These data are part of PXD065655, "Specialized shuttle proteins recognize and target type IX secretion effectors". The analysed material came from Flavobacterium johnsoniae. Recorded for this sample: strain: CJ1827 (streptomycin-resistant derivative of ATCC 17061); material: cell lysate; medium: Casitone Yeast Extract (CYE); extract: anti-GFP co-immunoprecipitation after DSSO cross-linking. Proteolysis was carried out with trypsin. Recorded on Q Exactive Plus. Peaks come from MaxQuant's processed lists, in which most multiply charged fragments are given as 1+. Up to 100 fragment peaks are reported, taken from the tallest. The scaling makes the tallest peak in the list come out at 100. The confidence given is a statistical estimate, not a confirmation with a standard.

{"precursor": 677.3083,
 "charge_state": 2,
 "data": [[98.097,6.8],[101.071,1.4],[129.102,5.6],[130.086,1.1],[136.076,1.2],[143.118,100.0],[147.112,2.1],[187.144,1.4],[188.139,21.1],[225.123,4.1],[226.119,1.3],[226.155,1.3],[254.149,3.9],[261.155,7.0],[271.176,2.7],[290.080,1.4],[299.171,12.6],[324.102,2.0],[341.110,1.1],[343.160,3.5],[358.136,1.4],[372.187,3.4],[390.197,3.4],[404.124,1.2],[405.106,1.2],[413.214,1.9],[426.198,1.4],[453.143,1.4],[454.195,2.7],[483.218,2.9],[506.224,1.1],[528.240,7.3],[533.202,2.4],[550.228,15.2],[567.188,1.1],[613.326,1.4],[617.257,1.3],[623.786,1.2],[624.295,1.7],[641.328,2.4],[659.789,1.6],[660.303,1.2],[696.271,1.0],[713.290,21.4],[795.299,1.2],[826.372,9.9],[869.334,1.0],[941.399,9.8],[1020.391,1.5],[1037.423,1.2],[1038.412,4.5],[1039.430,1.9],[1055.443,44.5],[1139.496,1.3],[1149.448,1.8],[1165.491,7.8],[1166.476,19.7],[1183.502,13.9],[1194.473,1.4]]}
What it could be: {"(cam)-IQNDIYC(cam)ENK": "75%"}
Interpreted peaks: 101.071 is imm Q, 129.102 is y1-H2O+, 130.086 is y1-NH3+, 136.076 is imm Y, 143.118 is a1+, 147.112 is y1+, 261.155 is y2+, 271.176 is a2+, 290.080 is int. C(cam)E, 299.171 is b2+, 324.102 is int. YC(cam), 343.160 is int. NDI, 358.136 is int. QND, 372.187 is y3-H2O+, 390.197 is y3+, 404.124 is int. C(cam)EN, 413.214 is b3+, 453.143 is int. YC(cam)E, 506.224 is int. NDIY, 528.240 is b4+, 533.202 is y4-NH3+, 550.228 is y4+, 567.188 is int. YC(cam)EN, 613.326 is a5+, 624.295 is b5-NH3+, 641.328 is b5+, 696.271 is y5-NH3+, 713.290 is y5+, 826.372 is y6+, 941.399 is y7+, 1038.412 is y8-NH3+, 1055.443 is y8+, 1165.491 is y9-H2O+, 1166.476 is y9-NH3+, 1183.502 is y9+